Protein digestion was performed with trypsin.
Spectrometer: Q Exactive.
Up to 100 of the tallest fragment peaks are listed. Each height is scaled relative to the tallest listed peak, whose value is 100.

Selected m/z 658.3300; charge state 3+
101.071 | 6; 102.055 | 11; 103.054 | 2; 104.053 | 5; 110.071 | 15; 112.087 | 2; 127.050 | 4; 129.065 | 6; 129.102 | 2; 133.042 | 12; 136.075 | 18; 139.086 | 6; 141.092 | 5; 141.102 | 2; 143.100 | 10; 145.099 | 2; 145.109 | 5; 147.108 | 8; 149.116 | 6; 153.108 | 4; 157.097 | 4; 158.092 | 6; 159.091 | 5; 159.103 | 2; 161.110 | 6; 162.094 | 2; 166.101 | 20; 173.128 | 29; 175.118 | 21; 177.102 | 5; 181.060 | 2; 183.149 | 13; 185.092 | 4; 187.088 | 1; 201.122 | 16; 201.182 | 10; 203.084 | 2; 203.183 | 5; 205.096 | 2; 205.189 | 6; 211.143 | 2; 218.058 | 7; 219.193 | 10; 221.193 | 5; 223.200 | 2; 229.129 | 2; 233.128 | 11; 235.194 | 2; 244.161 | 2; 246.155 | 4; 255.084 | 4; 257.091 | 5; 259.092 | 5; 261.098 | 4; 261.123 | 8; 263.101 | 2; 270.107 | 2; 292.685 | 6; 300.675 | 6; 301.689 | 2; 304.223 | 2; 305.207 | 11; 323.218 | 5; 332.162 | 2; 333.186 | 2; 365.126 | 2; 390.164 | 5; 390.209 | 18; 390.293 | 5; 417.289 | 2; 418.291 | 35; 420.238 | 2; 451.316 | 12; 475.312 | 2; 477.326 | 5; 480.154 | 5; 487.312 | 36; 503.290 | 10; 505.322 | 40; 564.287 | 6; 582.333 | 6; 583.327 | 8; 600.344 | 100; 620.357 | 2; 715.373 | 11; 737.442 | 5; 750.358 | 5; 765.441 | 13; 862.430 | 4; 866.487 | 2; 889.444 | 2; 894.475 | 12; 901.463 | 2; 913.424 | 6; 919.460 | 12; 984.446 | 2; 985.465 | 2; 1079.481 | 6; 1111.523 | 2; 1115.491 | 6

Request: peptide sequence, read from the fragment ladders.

A precursor at m/z 658.3300 with charge 3+ means a neutral mass of 1971.968 Da.

y series, C-terminal residue first, counted from water plus a proton (19.018):
y1 175.118: +156.100 = R
y2 246.155: +71.037 = A
y3 333.186: +87.031 = S
y4 390.209: +57.023 = G
y5 503.290: +113.081 = L/I
y6 600.344: +97.054 = P
y7 715.373: +115.029 = D
y8 862.430: +147.057 = F
y9 919.460: +57.030 = G
y10 1079.481: +160.021 = C(+57.02)
From the last y ion to the whole peptide (MH+): 893.49 = a gap that this step does not resolve

b series, N-terminal residue first, counted from a proton (1.007):
b1 418.291: +417.284 = L/I with the terminal +304.21
b2 505.322: +87.031 = S
b4 765.441: +260.119 = a gap that may be L/I + M(+15.99), or P + Y (this step gives no order)
b5 894.475: +129.034 = E
b7 1111.523: +217.048 = a gap that may be C(+57.02) + G (this step gives no order)

What the steps support is [iTRAQ8plex]-LS[gap 260.119]EC[Carbamidomethyl]GFDPLGSAR; they leave the rest open. Leu and Ile weigh the same, so both are written L.

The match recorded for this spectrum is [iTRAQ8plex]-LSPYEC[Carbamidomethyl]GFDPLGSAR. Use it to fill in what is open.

260.119: PY, 260.116 by calculation
Calculated mass 1971.967 Da; observed 1971.968 Da.

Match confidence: confident
Peak annotations:
* 600.344 = y6
* 505.322 = b2
* 487.312 = b2-H2O
* 418.291 = b1
* 175.118 = y1
* 390.209 = y4
* 136.075 = imm(Y)
* 183.149 = internal PL-CO
* 765.441 = b4
* 133.042 = imm(C(cam))
* 894.475 = b5
* 919.460 = y9
* 233.128 = internal PY-CO
* 715.373 = y7
* 102.055 = imm(E)
* 503.290 = y5
* 583.327 = y6-NH3
* 261.123 = internal PY
* 218.058 = internal C[Carbamidomethyl]G
* 300.675 = y6(2+)
* 1079.481 = y10
* 158.092 = y1-NH3
* 582.333 = y6-H2O
* 737.442 = a4
* 390.293 = a1
* 390.164 = internal PYE
* 177.102 = internal GF-CO
* 480.154 = internal C[Carbamidomethyl]GFD
* 477.326 = a2
* 862.430 = y8
* 246.155 = y2
* 157.097 = internal SP-CO
* 185.092 = internal SP
* 211.143 = internal PL
* 365.126 = internal C[Carbamidomethyl]GF
* 205.096 = internal GF
* 1111.523 = b7
* 263.101 = internal FD
* 112.087 = imm(R-NH3)
* 229.129 = y2-NH3
* 333.186 = y3
* 901.463 = y9-H2O
* 866.487 = a5